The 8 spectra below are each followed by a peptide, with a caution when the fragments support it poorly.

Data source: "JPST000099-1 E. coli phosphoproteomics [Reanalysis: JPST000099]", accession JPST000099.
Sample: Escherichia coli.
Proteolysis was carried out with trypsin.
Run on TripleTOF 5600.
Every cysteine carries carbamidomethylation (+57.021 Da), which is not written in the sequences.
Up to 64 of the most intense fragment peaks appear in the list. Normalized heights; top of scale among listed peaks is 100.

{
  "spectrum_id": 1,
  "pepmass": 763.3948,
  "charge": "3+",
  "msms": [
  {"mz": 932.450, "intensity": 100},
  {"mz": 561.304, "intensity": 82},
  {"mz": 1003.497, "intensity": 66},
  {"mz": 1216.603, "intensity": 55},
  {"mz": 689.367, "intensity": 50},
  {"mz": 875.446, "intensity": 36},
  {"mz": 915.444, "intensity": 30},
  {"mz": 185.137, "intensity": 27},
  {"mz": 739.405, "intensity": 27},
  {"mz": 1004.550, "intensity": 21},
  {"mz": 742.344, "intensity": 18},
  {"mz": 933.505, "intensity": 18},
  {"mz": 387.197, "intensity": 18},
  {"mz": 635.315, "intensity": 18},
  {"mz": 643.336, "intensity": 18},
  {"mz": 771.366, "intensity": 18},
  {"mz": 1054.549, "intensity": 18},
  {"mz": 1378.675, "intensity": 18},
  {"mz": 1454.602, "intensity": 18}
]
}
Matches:
* IALSDADSVTVNVAGWQGEISR, 90%
Marked peaks:
y5	561.304
y6	689.367
y7	875.446
y8-17	915.444
y8	932.450
y9	1003.497
b11-18	1054.549
y11	1216.603

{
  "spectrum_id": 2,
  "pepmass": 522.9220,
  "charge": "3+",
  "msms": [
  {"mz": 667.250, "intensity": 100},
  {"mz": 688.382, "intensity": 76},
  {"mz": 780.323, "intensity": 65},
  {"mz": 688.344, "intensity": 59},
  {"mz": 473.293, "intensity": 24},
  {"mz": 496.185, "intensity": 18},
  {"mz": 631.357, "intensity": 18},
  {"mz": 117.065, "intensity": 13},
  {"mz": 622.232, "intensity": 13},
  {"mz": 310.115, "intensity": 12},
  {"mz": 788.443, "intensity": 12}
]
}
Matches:
* DHGEGGNLVGSALQGR, 90%
Marked peaks:
b3	310.115
y4	473.293
b5	496.185
y6	631.357
b7	667.250
y7	688.382
b8	780.323

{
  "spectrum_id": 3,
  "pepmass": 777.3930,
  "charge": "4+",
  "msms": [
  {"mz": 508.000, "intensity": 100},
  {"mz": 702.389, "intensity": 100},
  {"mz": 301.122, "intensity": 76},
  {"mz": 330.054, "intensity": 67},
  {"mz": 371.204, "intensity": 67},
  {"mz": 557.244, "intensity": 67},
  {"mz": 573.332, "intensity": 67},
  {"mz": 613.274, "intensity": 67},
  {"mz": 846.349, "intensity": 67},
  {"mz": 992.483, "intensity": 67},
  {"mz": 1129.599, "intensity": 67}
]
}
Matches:
* VDRS(+79.97)FGDIPLVHGM(+15.99)PFISGIGIEALQNK, 40%
* VDRSFGDIPLVHGM(+15.99)PFIS(+79.97)GIGIEALQNK, 20%
Localization is not certain.
Marked peaks (best match):
b3	371.204
y5	573.332
y6	702.389
y11	1129.599

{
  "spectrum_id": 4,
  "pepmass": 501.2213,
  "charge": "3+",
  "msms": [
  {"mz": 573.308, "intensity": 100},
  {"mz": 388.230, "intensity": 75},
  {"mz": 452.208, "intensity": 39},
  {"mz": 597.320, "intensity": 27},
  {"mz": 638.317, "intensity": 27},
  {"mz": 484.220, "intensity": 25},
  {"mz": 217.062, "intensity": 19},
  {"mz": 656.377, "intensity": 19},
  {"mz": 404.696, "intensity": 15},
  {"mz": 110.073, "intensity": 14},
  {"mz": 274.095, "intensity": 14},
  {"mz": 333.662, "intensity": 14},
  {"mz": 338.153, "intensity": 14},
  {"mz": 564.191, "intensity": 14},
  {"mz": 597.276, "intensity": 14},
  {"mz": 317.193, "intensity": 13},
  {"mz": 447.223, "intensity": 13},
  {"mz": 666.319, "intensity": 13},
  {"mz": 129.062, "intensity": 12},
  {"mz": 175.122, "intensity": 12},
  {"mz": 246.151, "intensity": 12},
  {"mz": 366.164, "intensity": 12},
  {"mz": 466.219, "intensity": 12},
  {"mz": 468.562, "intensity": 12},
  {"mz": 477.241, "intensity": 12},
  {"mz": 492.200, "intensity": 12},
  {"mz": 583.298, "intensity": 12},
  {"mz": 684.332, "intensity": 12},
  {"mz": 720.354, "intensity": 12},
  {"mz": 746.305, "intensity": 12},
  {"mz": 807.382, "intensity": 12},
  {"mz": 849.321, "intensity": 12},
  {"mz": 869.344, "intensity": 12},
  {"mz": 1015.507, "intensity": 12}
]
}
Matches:
* AGGGS(+79.97)ATLSM(+15.99)GQAAAR, 80%
* AGGGSAT(+79.97)LSM(+15.99)GQAAAR, 15%
Localization is not certain.
Marked peaks (best match):
y1	175.122
y2	246.151
y3	317.193
y4	388.230
precursor-98^3	468.562
b7-98	484.220
b7-18	564.191
y6	573.308
y14-98^2	638.317
b9-98	684.332
y7	720.354
y8	807.382

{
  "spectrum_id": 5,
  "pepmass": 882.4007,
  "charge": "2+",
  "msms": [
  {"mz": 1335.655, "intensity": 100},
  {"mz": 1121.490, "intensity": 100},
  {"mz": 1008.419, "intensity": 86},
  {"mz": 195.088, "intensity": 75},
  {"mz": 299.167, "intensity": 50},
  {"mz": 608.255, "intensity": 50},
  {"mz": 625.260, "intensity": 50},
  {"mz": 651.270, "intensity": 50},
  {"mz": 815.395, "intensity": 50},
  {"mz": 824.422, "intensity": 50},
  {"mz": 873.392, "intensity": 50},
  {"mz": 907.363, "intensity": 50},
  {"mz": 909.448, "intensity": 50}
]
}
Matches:
* AGNGETILTSELY(+79.97)TSK, 80%
Marked peaks:
precursor-18^2	873.392
y7	907.363
y8	1008.419
y9	1121.490
y11	1335.655

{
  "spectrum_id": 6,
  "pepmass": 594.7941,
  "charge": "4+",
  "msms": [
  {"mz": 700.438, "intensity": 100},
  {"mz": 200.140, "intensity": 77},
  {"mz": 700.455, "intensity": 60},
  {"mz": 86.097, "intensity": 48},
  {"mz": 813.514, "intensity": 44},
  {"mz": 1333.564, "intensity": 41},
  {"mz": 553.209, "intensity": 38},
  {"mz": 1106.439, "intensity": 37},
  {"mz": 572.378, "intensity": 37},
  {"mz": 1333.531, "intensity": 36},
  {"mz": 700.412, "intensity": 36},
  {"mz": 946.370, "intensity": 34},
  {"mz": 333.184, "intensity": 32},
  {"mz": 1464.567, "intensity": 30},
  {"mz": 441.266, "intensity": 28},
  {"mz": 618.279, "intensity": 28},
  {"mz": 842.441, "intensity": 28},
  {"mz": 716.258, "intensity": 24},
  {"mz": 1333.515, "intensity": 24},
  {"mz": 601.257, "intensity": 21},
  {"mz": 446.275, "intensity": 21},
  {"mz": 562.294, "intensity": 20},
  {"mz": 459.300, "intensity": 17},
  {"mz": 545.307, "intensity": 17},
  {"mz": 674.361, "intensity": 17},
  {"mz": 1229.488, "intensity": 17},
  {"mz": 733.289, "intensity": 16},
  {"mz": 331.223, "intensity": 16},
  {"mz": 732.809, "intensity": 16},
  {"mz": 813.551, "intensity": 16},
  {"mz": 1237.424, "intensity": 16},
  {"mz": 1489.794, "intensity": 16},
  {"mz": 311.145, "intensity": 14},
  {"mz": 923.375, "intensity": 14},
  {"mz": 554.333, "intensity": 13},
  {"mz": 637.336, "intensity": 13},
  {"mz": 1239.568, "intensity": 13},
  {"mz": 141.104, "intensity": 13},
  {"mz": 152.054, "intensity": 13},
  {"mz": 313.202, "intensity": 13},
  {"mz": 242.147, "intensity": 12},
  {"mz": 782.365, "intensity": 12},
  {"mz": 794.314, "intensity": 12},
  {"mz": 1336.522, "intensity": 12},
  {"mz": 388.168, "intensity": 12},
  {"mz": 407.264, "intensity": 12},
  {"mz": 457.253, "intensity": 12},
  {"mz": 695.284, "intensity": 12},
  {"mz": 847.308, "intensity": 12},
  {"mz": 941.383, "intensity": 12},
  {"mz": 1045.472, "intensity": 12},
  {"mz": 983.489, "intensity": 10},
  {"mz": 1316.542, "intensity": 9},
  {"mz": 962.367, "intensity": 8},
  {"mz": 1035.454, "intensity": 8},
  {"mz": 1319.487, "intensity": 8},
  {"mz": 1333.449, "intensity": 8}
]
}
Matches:
* NICMVYAHNDDMVIGAIQAIK, 90%
Marked peaks:
imm L/I	86.097
a2	200.140
b3	388.168
y8^2	407.264
y4	459.300
y5	572.378
b5-17	601.257
b5	618.279
y12^2	637.336
y7	700.438
y8	813.514
b11	1333.531
b12	1464.567

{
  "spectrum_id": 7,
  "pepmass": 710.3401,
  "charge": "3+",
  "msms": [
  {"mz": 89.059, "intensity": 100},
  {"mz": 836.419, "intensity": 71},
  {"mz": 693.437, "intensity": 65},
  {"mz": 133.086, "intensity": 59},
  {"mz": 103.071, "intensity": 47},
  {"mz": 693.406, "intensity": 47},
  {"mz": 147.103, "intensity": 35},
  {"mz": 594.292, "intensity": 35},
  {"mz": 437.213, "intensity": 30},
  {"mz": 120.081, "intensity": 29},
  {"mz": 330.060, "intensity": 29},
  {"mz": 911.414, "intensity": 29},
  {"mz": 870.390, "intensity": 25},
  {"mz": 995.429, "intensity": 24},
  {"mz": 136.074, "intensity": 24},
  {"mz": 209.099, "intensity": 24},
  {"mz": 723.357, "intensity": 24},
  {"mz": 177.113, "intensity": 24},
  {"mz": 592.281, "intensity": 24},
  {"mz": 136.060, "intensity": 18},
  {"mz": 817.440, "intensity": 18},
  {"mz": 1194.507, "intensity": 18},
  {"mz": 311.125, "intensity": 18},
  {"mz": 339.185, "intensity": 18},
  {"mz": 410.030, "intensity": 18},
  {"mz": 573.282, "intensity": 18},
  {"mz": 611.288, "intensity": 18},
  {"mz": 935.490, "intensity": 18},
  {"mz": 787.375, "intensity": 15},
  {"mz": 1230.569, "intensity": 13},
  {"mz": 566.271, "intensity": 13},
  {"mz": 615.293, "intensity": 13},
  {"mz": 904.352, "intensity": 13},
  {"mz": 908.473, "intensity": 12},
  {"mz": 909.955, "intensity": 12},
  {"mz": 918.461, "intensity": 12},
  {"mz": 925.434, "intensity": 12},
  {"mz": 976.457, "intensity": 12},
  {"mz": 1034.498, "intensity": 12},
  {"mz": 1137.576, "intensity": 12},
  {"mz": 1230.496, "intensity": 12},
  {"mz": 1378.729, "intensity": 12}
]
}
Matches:
* AHEVASQLVMAAGIYNYYE, 90%
Marked peaks:
imm Y	136.074
y2	311.125
b4	437.213
b8	836.419
b17^2	909.955
b9-17	918.461
b9	935.490
b11	1137.576
y10	1194.507
b14	1378.729

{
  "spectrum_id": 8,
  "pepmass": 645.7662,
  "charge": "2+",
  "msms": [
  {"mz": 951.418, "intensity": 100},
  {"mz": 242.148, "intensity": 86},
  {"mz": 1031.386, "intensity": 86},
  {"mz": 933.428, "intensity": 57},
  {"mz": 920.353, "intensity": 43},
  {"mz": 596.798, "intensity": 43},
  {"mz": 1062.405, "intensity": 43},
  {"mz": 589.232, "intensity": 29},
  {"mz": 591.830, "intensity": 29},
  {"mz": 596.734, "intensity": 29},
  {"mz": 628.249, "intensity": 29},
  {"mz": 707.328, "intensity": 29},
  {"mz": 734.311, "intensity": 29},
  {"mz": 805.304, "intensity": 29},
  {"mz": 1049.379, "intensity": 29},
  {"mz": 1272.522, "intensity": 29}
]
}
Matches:
* LQEDESFT(+79.97)NK, 65%
* LQEDES(+79.97)FTNK, 20%
Localization is not certain.
Marked peaks (best match):
b2	242.148
y4	589.232
y6-98	707.328
y6	805.304
y7	920.353
y8-98	951.418
y8-18	1031.386
y8	1049.379